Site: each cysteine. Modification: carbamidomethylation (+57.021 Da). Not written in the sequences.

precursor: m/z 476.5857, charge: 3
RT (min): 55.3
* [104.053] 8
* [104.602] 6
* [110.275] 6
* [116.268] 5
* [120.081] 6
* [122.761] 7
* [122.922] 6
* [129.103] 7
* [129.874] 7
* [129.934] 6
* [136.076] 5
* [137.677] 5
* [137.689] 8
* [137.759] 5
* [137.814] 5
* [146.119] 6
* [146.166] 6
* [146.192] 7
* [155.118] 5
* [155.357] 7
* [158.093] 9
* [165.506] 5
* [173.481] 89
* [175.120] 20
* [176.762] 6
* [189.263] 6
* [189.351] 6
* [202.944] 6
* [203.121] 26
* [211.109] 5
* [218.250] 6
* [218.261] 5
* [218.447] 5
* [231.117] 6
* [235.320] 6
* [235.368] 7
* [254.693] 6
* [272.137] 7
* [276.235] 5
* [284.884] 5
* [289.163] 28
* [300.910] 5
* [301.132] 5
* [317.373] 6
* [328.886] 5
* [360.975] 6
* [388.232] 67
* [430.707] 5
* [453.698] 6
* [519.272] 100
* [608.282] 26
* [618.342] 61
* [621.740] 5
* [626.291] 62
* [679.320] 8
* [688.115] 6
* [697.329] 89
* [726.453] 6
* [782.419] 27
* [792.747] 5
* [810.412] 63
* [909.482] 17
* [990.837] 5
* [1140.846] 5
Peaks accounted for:
175.120: y_1
289.163: y_3
388.232: y_4
519.272: y_5
618.342: y_6
626.291: b_6
697.329: b_7
810.412: b_8
909.482: b_9
158.093: y_1-17
272.137: y_3-17
608.282: b_6-18
679.320: b_7-18
782.419: a_8
203.121: internal-VM-28
231.117: internal-VM
104.053: Imm-M
Matches:
1. EARPGDAIVMVGGR | secure
PTMs: none | Monoisotopic mass: 1426.7351 Da | Share of listed intensity explained: 64% | Bonds covered: 7 of 13 | Organism: Nitratidesulfovibrio vulgaris

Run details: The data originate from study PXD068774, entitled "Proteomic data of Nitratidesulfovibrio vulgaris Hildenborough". Source species: Nitratidesulfovibrio vulgaris str. Hildenborough. Recorded for this sample: strain: Hildenborough DSM 644; material: whole cell pellet; treatment: no sulfamethoxazole; dose: 0 µM; medium: hydrogen, acetate, sulfate; time: day 31, late stationary phase; extract: tryptic digest of crude extract. Cleaved with trypsin. The measurements used Orbitrap Fusion as the mass spectrometer and HCD for fragmentation.